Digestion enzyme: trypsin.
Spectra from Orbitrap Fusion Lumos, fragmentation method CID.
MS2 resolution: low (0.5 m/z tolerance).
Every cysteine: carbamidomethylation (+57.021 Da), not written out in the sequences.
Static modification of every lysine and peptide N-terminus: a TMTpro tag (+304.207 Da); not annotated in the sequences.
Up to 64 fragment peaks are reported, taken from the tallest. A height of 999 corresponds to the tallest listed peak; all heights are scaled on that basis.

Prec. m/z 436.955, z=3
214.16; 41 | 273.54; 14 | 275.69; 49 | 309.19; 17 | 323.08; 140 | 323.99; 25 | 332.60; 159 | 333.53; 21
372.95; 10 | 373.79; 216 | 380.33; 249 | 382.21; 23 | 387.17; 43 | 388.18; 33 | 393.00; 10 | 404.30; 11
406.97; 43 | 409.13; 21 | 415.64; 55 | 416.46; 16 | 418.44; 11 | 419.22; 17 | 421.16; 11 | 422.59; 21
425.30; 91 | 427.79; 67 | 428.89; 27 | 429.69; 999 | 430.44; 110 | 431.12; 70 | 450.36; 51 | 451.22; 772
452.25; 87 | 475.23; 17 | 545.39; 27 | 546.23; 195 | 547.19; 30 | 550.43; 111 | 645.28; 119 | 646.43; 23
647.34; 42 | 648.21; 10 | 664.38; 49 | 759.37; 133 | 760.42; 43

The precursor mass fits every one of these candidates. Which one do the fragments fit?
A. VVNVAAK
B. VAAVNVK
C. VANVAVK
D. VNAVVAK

B, VAAVNVK. b and y ions with a match: 2 for A, 11 for B, 6 for C and 2 for D.

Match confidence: 99%
Marked peaks:
y2^2 275.69
b4^2 323.08
y3^2 332.60
b5^2 380.33
y4^2 382.21
b6^2 429.69
y1 451.22
y1 iso1 452.25
b2 475.23
b3 546.23
b3 iso1 547.19
y2 550.43
b4 645.28
y3-NH3 647.34
y3-NH3 iso1 648.21
y3 664.38
b5 759.37
b5 iso1 760.42